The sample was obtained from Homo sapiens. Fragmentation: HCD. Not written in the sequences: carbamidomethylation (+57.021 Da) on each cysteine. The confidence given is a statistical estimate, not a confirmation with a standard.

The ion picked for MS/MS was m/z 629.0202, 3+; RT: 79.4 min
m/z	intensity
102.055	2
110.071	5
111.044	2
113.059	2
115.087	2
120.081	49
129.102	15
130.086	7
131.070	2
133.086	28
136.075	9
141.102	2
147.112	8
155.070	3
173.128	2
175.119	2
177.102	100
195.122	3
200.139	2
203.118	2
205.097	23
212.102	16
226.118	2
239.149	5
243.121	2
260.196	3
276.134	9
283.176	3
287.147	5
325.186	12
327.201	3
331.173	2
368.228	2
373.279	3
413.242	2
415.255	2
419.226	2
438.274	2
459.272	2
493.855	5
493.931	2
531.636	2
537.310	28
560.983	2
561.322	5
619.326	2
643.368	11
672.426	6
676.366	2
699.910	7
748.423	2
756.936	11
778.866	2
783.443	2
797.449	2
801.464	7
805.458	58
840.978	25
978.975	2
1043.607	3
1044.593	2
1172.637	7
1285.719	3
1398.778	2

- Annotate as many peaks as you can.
  y1 +K 147.112, y2 +L 260.196, y3 +L 373.279, y6 +GLE 672.426, y7 +E 801.464, y9 +NK 1043.607, y10 +E 1172.637, y11 +L 1285.719, y11++ 643.368, y12++ +I 699.910, y13++ +N 756.936, y14++ +P 805.458, y14+++ 537.310, y15++ +A 840.978, y15+++ 560.983, b2 +GF 205.097, b3 +A 276.134, y1-H2O 129.102, y1-NH3 130.086, y13-NH3++ 748.423, a2 177.102, PN internal 212.102, PNI internal 325.186, E immonium 102.055, F immonium 120.081

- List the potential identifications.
  GFAPNILENKEGLELLK
Match confidence: 0.99
Close rivals: none in contention